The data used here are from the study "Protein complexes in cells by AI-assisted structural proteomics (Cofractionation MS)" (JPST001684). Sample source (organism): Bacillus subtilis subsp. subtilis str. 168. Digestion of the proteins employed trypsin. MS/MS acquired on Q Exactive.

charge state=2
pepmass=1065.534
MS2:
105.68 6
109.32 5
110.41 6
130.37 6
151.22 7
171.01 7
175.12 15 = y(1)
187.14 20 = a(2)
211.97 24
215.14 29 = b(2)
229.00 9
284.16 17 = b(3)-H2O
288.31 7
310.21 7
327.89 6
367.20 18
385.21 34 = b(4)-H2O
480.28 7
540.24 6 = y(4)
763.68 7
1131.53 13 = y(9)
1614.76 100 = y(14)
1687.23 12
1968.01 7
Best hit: TLSTLPEGTVSEVYLSYDR - high, 90%
Modifications: none
Molecular formula: C94H148N22O34
Bonds covered: 5 of 18
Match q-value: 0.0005
Taxon: Bacillus subtilis